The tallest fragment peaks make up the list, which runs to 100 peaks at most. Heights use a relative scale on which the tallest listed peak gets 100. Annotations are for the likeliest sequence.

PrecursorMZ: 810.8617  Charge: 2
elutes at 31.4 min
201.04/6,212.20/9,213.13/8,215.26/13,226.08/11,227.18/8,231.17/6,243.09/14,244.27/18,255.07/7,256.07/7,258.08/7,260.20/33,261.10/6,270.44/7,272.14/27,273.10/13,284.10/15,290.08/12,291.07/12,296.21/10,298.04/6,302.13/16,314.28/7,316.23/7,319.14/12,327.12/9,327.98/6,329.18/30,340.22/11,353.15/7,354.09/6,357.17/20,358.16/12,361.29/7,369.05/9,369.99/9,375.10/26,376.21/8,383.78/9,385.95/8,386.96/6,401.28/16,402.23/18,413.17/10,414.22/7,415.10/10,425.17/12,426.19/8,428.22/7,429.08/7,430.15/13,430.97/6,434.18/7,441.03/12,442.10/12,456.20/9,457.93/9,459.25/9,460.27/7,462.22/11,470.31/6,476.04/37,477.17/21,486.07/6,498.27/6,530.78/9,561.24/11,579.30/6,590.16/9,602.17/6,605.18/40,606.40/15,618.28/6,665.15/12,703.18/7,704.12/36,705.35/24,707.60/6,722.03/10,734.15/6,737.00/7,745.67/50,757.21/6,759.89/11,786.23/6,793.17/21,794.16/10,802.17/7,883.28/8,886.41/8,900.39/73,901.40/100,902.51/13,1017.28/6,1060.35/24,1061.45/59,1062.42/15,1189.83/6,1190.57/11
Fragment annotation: 290.08 -> y2, 476.04 -> y3, 605.18 -> y4, 704.12 -> y5, 402.23 -> y6^2, 900.39 -> y7, 1060.35 -> y8, 530.78 -> y8^2, 745.67 -> y12^2, 260.20 -> b2, 375.10 -> b3, 561.24 -> b5, 272.14 -> y2-H2O, 786.23 -> y6-NH3, 243.09 -> b2-NH3, 357.17 -> b3-H2O, 415.10 -> b4-NH3, 703.18 -> b6-H2O, 459.25 -> b8^2 or y3-NH3, 376.21 -> b3 M+1
Candidate: MKDGEC[+57.0215]PVVEWDR, secure, 99%
Matched intensity: 34%
Cleavages seen: 10 of 12
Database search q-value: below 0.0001
From protein: Immunity protein YobK (yobK, O34596)
Protein positions: 105-117
Neutral mass: 1619.709 Da

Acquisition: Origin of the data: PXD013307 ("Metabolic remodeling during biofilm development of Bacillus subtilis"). The sample was obtained from Bacillus subtilis subsp. subtilis NCIB 3610 = ATCC 6051 = DSM 10. Proteolytic enzyme: trypsin. Peptide fragmentation: HCD. Expect fragment mass errors of up to 0.5 m/z.